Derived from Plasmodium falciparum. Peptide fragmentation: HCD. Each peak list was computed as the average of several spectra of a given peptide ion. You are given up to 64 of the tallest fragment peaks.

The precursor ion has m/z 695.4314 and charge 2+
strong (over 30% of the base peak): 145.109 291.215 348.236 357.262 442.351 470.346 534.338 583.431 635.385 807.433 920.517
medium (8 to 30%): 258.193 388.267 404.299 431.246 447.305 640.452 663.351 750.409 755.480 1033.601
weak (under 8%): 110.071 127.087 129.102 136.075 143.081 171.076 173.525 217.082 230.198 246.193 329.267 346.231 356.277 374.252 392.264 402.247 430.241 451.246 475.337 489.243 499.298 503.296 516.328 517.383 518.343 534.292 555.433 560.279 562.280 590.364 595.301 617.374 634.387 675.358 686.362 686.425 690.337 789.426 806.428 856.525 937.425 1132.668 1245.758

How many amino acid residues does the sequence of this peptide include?
Number of residues: 11.

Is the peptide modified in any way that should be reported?
Yes. Modification(s): an iTRAQ 4-plex tag on the N-terminus and an iTRAQ 4-plex tag on K11.

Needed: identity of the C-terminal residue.
Residue: lysine (K).

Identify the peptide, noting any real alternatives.
#1 (+144.10)-LVLLGDTSVGK(+144.10) (confident)

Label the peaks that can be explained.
{"291.215": "y1 +K(+144.10)", "348.236": "y2 +G", "447.305": "y3 +V", "534.338": "y4 +S", "635.385": "y5 +T", "750.409": "y6 +D", "807.433": "y7 +G", "920.517": "y8 +L", "1033.601": "y9 +L", "1132.668": "y10 +V", "258.193": "b1 +(+144.10)-L", "357.262": "b2 +V", "470.346": "b3 +L", "583.431": "b4 +L", "640.452": "b5 +G", "755.480": "b6 +D", "856.525": "b7 +T", "516.328": "y4-H2O", "617.374": "y5-H2O", "789.426": "y7-H2O", "230.198": "a1", "329.267": "a2", "442.351": "a3", "555.433": "a4", "686.425": "precursor-H2O++", "217.082": "internal DT", "145.109": "whole tag"}

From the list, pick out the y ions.
y1, y2, y3, y4, y5, y6, y7, y8, y9 and y10.